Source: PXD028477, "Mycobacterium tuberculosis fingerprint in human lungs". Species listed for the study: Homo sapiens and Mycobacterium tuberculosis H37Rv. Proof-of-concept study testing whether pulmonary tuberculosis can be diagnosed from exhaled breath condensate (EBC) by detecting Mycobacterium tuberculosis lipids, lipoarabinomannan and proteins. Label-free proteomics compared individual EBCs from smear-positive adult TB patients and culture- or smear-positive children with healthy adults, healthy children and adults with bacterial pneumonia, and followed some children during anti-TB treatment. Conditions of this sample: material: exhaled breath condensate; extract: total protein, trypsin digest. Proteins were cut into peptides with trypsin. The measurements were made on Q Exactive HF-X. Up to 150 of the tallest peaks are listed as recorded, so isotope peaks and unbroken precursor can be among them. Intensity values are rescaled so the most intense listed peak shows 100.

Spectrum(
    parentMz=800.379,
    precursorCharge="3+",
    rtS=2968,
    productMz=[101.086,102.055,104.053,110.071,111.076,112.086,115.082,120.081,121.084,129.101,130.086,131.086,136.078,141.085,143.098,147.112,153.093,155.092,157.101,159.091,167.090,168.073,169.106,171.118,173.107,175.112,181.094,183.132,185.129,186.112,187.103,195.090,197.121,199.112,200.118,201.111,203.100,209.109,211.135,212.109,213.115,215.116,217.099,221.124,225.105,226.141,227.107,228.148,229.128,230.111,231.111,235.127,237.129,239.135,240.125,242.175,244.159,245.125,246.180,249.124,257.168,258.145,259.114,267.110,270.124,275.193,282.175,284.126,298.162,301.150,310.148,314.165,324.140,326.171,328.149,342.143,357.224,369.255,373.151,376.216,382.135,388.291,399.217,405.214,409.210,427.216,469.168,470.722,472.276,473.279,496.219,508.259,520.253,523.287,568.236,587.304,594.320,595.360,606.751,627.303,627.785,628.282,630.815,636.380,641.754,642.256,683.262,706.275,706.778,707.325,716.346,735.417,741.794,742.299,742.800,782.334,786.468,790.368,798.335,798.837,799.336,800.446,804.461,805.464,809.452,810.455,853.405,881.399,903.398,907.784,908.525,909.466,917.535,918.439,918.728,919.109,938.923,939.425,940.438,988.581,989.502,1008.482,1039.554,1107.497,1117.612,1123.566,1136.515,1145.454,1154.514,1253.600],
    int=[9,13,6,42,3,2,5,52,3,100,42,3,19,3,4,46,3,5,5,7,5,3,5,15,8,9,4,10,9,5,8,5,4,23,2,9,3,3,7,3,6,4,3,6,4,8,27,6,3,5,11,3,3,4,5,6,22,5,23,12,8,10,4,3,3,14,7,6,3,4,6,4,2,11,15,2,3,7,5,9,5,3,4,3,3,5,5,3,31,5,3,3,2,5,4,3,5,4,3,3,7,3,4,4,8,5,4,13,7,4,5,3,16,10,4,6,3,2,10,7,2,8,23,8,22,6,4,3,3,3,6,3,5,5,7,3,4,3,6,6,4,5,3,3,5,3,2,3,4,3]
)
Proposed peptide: KGDTFSC[Cysteinyl]MVGHEALPLAFTQK [speculative]
Precursor neutral mass: 2398.115 Da
Peaks accounted for:
immonium E	102.055
immonium M	104.053
immonium H	110.071
immonium H 13C	111.076
immonium F	120.081
immonium F 13C	121.084
y1-H2O	129.101
y1-NH3	130.086
y1	147.112
y2-NH3	258.145
b3-NH3	284.126
b3	301.150
y3	376.216
y4	523.287
y5	594.320
b11²⁺	641.754
b11²⁺ 13C	642.256
b12²⁺	706.275
b12²⁺ 13C	706.778
b13²⁺	741.794
b13²⁺ 13C	742.299
b13²⁺ 13C2	742.800
b14²⁺	798.335
b14²⁺ 13C	798.837
b14²⁺ 13C2	799.336
y7	804.461
y7 13C	805.464
b16²⁺	903.398
y8	917.535
b17²⁺	938.923
b17²⁺ 13C	939.425
y9	988.581
y19²⁺	1107.497